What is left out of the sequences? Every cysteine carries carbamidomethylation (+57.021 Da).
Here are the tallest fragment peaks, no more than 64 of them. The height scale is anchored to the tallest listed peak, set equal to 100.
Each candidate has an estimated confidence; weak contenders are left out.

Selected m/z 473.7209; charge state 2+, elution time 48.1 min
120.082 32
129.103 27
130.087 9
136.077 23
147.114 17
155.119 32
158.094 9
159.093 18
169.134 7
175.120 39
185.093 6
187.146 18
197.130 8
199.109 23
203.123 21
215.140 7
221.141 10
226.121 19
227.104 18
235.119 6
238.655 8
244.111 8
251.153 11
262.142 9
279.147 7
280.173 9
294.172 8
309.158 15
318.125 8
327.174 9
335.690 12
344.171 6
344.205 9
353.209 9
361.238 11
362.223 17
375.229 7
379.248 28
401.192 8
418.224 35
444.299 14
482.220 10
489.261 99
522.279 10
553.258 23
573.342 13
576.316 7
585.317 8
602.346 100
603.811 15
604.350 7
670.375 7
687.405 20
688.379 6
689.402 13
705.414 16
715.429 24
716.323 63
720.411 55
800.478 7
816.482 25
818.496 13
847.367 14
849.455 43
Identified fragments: [(716.323, "y5"), (175.120, "y1"), (120.082, "imm(F)"), (553.258, "y4"), (136.077, "imm(Y)"), (203.123, "a2"), (847.367, "y6"), (482.220, "y3"), (158.094, "y1-NH3"), (318.125, "y2-NH3")]
Peptide: VMYAFCR [high]
Modified residues: only the fixed ones
Error: +7.6 ppm
Bonds covered: 5 of 6
Observed mass: 945.427 Da
Order not fixed by the main ion series: F5-C6
Probably mixed in: KIHPQTIIAGWR, 3+, precursor 473.95. Ions: b3 379.248, y3 418.224, y4 489.261, y5 602.346, y6 715.429, y7 816.482, b7 818.496

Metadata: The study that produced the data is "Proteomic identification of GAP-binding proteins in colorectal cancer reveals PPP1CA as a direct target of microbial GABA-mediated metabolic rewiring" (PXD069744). The biological material was derived from Homo sapiens. The sample: strain: RKO; material: cell lysate; health: colorectal cancer; treatment: glyceraldehyde 3-phosphate. Digestion protease: trypsin. Precursors were fragmented using HCD; instrument: Orbitrap Fusion Lumos.